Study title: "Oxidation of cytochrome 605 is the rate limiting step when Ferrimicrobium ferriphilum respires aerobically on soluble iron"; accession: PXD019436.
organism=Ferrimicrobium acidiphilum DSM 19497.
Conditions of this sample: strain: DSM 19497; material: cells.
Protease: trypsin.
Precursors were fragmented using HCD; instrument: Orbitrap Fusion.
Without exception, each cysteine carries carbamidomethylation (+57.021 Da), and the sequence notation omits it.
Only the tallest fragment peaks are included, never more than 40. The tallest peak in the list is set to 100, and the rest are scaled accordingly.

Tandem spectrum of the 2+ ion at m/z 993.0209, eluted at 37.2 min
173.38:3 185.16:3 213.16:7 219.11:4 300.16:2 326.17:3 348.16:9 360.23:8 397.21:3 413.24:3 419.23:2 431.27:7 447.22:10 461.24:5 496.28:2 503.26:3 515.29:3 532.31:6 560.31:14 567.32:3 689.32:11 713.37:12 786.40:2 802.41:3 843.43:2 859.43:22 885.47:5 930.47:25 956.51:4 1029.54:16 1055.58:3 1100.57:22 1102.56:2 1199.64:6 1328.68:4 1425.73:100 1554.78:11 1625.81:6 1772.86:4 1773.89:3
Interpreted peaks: {"503.26": "y4", "689.32": "y6", "802.41": "y7", "859.43": "y8", "930.47": "y9", "1029.54": "y10", "1100.57": "y11", "1199.64": "y12", "1328.68": "y13", "1425.73": "y14", "713.37": "y14(2+)", "1554.78": "y15", "1625.81": "y16", "213.16": "b2", "360.23": "b3", "431.27": "b4", "560.31": "b5", "786.40": "b7", "885.47": "b8", "956.51": "b9", "1055.58": "b10", "185.16": "a2", "532.31": "a5", "219.11": "int. FA", "300.16": "int. EVA", "326.17": "int. PEV", "348.16": "int. FAE", "397.21": "int. PEVA", "461.24": "int. IFAE", "496.28": "int. PEVAV", "567.32": "int. PEVAVA"}
Match: VIFAEPEVAVAGLGEQEAR [high]
Mods: none; Formula: C88H141N23O29; Error: +0.3 ppm; Matched intensity: 91%; Bonds covered: 13 of 18; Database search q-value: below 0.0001; Protein: Dihydrolipoyl dehydrogenase (pdhD1, A0A0D8FUU0)